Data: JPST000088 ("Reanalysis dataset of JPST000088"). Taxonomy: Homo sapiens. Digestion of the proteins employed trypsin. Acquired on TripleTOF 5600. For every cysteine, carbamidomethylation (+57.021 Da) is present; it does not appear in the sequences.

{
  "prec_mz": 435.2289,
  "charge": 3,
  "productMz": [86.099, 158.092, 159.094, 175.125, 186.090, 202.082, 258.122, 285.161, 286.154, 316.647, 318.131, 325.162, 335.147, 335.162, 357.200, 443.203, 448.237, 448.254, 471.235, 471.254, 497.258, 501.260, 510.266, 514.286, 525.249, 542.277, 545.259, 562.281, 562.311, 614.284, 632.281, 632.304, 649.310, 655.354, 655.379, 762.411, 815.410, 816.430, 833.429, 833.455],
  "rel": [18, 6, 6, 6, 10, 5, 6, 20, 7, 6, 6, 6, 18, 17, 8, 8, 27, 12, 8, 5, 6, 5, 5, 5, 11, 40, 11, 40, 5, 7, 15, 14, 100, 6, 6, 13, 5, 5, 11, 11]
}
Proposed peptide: NAVWALSNLCR, probability 99%
Modifications: only the fixed ones
Chemical formula: C56H90N18O16S
Monoisotopic mass: 1302.6503 Da
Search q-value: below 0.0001
Neutral mass: 1302.665 Da
Assignments: 335.147 [y2 +CR], 448.237 [y3 +L], 562.281 [y4 +N], 649.310 [y5 +S], 325.162 [y5++], 762.411 [y6 +L], 833.429 [y7 +A], 510.266 [y8++ +W], 186.090 [b2 +NA], 285.161 [b3 +V], 471.235 [b4 +W], 542.277 [b5 +A], 655.354 [b6 +L], 318.131 [y2-NH3], 545.259 [y4-NH3], 632.281 [y5-NH3], 316.647 [y5-NH3++], 815.410 [y7-H2O], 501.260 [y8-H2O++], 525.249 [b5-NH3], 158.092 [a2], 202.082 [SN internal], 86.099 [Imm-L/I], 159.094 [Imm-W]